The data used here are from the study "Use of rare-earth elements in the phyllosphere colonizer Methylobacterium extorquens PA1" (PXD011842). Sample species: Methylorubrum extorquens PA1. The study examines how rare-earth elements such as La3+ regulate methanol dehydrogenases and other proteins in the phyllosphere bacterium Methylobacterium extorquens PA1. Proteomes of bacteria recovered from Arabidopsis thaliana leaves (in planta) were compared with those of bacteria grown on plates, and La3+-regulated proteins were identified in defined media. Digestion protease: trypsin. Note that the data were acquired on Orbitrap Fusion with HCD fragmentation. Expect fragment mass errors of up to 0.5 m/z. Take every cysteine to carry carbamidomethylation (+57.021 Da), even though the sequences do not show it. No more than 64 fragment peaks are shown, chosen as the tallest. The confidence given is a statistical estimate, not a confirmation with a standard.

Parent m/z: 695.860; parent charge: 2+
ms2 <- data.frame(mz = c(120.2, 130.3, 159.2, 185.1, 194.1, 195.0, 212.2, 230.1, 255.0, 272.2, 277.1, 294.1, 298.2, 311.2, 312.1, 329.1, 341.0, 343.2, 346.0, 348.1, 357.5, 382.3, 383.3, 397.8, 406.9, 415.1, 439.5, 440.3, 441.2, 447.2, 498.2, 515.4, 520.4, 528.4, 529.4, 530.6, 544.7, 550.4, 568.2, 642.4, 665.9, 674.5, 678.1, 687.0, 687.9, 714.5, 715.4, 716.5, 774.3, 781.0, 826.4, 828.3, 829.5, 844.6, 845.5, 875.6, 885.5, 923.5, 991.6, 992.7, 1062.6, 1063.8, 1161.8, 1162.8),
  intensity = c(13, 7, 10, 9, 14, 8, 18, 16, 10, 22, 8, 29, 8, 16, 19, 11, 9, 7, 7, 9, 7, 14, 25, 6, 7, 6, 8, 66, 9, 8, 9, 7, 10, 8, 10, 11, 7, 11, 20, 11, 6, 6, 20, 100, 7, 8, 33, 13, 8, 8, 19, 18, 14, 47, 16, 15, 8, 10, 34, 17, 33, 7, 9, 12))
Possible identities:
#1 QTVAFEFQPAPR, very strong
Mods: none; Molecular formula: C64H95N17O18; Calculated mass: 1389.7041 Da; Share of listed intensity explained: 60%; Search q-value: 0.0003
Marked peaks: {"120.2": "Imm-F", "212.2": "b2-H2O", "230.1": "b2", "272.2": "y2", "311.2": "b3-H2O", "329.1": "b3", "343.2": "y3", "382.3": "b4-H2O", "383.3": "b4-NH3", "440.3": "y4", "441.2": "y4 isotope", "529.4": "b5-H2O", "550.4": "y5-H2O", "568.2": "y5", "687.0": "p-H2O++", "715.4": "y6", "716.5": "y6 isotope", "826.4": "y7-H2O", "844.6": "y7", "845.5": "y7 isotope", "923.5": "a8", "991.6": "y8", "992.7": "y8 isotope", "1062.6": "y9", "1063.8": "y9 isotope"}